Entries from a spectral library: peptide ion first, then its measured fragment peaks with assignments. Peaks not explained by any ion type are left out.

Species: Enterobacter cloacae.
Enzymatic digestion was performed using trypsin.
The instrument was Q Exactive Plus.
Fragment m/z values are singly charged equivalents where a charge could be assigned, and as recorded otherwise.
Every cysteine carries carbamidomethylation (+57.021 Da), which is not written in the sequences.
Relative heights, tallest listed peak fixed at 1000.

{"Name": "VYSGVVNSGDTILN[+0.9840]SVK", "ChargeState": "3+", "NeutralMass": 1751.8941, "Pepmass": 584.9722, "msms": {"129.103": [298, "y1-H2O"], "130.086": [77, "y1-NH3"], "136.076": [961, "immonium Y"], "145.061": [46, "int(SG)"], "147.113": [219, "y1"], "157.097": [56, "int(GV)"], "187.145": [141, "int(TI-CO)"], "197.129": [114, "int(TI-H2O)"], "199.181": [266, "int(IL-CO)"], "202.082": [58, "int(NS)"], "214.119": [63, "int(VN)"], "215.139": [102, "int(TI)"], "226.118": [68, "int(SGV-H2O)"], "227.176": [147, "int(IL)"], "235.145": [538, "a2"], "244.130": [310, "int(SGV)"], "246.181": [60, "y2"], "263.140": [163, "b2"], "315.204": [70, "y3-H2O"], "333.214": [240, "y3"], "343.199": [144, "int(SGVV)"], "370.211": [72, "int(GVVN)"], "407.193": [148, "b4"], "448.243": [686, "y4"], "478.270": [108, "a5"], "488.252": [68, "b5-H2O"], "506.263": [228, "b5"], "543.317": [52, "y5-H2O"], "561.327": [1000, "y5"], "605.331": [88, "b6"], "674.411": [207, "y6"], "775.460": [248, "y7"], "890.477": [124, "y8"], "891.476": [130, "y8+i"], "929.501": [51, "y9-H2O"], "947.506": [238, "y9"], "1016.525": [58, "y10-H2O"], "1034.542": [144, "y10"], "1130.580": [67, "y11-H2O"], "1131.559": [68, "y11-NH3"], "1148.582": [107, "y11"]}}
Match confidence: 0.99